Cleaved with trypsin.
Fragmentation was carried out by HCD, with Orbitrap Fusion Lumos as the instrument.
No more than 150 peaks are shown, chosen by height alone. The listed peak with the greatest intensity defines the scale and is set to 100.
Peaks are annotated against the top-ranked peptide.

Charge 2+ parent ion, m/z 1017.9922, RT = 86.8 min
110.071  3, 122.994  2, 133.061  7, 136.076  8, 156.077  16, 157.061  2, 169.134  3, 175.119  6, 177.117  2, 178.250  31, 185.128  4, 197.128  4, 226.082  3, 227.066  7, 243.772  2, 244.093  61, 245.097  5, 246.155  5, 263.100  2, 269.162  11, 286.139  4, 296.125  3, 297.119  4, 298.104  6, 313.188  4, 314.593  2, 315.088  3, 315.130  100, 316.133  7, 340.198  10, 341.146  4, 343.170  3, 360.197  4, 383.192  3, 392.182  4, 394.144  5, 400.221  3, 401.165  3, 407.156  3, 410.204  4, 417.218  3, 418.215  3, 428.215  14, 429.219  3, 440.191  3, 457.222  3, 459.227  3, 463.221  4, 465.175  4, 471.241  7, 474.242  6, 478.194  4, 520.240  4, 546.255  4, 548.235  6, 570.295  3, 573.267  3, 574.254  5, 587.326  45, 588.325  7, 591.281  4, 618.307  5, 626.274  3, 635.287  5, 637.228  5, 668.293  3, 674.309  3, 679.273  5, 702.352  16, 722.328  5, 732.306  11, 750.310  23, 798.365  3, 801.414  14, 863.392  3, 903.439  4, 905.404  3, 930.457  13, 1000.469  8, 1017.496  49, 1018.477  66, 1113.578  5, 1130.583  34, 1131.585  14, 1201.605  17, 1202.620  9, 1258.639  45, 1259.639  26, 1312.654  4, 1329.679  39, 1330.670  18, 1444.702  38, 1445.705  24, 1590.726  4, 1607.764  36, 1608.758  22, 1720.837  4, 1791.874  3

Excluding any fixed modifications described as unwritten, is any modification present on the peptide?
No, there is none to report.

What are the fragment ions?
[(136.076, "Imm-Y"), (175.119, "y1"), (185.128, "int AL"), (226.082, "b2-H2O"), (227.066, "b2-NH3"), (244.093, "b2"), (245.097, "b2 isotope"), (246.155, "y2"), (297.119, "b3-H2O"), (298.104, "b3-NH3"), (313.188, "int QAL"), (315.130, "b3"), (316.133, "b3 isotope"), (343.170, "y3-NH3"), (360.197, "y3"), (392.182, "int LYD"), (400.221, "a4"), (407.156, "int YDAG"), (410.204, "b4-H2O"), (428.215, "b4"), (429.219, "b4 isotope"), (457.222, "y4-NH3"), (463.221, "int ALYD"), (474.242, "y4"), (570.295, "y5-NH3"), (573.267, "b5-H2O"), (574.254, "b5-NH3"), (587.326, "y5"), (588.325, "y5 isotope"), (591.281, "b5"), (702.352, "y6"), (801.414, "y7"), (905.404, "b9"), (930.457, "y8"), (1000.469, "b10-H2O"), (1130.583, "y10"), (1131.585, "y10 isotope"), (1201.605, "y11"), (1258.639, "y12"), (1259.639, "y12 isotope"), (1312.654, "y13-NH3"), (1329.679, "y13"), (1444.702, "y14"), (1445.705, "y14 isotope"), (1590.726, "y15-NH3"), (1607.764, "y15"), (1608.758, "y15 isotope"), (1720.837, "y16"), (1791.874, "y17")]

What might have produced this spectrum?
{"DQALYDAGALSEVDLNNAR": 0.99}

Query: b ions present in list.
b2, b3, b4, b5 and b9.

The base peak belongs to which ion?
m/z 315.130 is identified as b3, representing the first 3 residues (DQA), charge 1+.